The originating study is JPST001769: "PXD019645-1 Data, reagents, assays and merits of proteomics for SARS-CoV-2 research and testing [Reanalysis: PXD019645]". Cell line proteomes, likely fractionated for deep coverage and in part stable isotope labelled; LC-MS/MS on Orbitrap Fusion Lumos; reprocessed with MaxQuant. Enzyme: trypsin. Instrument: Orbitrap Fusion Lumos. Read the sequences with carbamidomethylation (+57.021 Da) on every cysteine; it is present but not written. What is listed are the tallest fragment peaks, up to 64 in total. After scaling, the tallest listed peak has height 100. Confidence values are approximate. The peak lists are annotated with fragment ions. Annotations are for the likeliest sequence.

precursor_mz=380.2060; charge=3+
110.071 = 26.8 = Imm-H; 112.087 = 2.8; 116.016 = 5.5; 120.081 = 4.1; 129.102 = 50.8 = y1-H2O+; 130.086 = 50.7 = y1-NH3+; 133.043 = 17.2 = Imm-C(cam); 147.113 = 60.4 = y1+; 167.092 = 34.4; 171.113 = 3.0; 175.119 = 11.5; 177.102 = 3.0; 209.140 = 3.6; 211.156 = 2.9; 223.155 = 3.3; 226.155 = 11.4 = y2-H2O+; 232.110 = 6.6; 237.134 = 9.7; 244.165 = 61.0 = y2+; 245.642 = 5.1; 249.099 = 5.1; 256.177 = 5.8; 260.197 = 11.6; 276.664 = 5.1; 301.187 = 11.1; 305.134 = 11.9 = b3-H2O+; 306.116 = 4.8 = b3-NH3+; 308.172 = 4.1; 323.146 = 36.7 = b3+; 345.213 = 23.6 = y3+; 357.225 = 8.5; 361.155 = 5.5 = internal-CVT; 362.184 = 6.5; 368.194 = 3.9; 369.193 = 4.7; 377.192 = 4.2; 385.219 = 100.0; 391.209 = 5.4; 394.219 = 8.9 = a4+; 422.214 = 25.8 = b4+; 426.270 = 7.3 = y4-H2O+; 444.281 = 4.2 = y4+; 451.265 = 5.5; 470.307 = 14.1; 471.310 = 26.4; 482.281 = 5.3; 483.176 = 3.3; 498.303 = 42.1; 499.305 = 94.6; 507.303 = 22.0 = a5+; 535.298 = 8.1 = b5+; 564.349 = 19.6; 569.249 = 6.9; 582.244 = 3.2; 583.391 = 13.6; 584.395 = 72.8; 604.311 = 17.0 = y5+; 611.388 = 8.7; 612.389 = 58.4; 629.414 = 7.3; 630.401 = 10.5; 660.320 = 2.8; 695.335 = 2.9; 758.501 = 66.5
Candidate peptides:
#1 GQHVICVTPK: high
Elemental formula: C49H83N15O14S | Intensity explained: 38% | Cleavages seen: 7 of 9